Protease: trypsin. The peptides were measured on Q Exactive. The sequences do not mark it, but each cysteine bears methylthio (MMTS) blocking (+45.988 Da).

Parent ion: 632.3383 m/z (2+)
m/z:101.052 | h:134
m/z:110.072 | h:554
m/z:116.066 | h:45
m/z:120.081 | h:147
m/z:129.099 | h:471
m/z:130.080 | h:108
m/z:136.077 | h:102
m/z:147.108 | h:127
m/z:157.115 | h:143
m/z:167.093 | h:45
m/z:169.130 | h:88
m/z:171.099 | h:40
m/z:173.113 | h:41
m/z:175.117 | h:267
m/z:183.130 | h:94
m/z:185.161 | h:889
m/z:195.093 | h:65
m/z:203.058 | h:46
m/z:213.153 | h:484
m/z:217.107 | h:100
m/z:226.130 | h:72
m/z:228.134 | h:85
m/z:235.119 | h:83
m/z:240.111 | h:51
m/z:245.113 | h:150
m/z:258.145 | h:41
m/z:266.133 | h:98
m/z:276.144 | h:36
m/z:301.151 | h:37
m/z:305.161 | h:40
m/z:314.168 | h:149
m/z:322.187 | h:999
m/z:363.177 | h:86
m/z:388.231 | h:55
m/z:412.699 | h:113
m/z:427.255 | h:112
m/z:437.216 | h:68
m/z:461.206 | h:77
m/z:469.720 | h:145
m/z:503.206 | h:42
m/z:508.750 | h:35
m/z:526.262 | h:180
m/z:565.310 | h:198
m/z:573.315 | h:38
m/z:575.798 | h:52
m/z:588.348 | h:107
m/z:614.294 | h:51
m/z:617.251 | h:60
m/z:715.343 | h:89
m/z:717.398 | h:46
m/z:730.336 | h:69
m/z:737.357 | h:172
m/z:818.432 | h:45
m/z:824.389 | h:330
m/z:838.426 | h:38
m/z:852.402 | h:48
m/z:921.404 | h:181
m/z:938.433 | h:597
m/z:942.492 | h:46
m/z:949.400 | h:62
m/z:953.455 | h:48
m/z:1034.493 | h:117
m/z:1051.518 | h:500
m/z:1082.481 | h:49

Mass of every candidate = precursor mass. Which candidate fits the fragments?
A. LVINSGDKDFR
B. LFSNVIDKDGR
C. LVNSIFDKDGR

LVINSGDKDFR (A). Number of matched b and y ions: 13 for A, 2 for B and 5 for C.

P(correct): 99%
Fragment assignments:
y1+: 175.117
y2+: 322.187
y3+: 437.216
y4+: 565.310
y6+: 737.357
y7+: 824.389
y7++: 412.699
y8+: 938.433
y8++: 469.720
y9+: 1051.518
y9++: 526.262
y10++: 575.798
b9+: 942.492
y2-NH3+: 305.161
y8-NH3+: 921.404
y8-NH3++: 461.206
y9-NH3+: 1034.493
int IN: 228.134
int GDK: 301.151
Imm-F: 120.081